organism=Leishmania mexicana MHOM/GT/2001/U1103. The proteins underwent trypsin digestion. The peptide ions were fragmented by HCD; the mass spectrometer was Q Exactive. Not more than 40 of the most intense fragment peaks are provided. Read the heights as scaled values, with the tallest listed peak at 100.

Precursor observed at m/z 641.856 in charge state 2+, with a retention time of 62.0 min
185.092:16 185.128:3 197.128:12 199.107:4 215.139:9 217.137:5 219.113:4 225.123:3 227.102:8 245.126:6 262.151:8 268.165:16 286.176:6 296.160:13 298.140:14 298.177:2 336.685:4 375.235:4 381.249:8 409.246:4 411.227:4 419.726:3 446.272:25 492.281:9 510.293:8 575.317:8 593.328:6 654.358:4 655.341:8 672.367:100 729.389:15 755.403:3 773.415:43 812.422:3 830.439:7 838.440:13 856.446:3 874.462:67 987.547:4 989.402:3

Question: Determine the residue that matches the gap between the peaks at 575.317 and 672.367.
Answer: The step is 97.050; proline (P) has residue mass 97.053 and matches it.

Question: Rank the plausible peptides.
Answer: [Gln->pyro-Glu]-QLALTTPEALSR (prob. 0.99)

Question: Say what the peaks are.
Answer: 185.128 is int. LA, 197.128 is a_2, 199.107 is int. TP, 215.139 is int. LT, 225.123 is b_2, 227.102 is int. PE, 245.126 is y_2-NH3, 262.151 is y_2, 268.165 is a_3, 286.176 is int. ALT, 296.160 is b_3, 298.140 is int. PEA, 336.685 is y_6^2, 375.235 is y_3, 381.249 is a_4, 409.246 is b_4, 411.227 is int. PEAL, 446.272 is y_4, 492.281 is b_5-H2O, 510.293 is b_5, 575.317 is y_5, 593.328 is b_6-H2O, 654.358 is y_6-H2O, 655.341 is y_6-NH3, 672.367 is y_6, 755.403 is y_7-H2O, 773.415 is y_7, 856.446 is y_8-H2O, 874.462 is y_8, 987.547 is y_9

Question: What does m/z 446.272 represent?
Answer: The m/z 446.272 peak is y_4, meaning the last 4 residues (ALSR), charge 1+.

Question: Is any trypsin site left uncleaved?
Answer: No, none.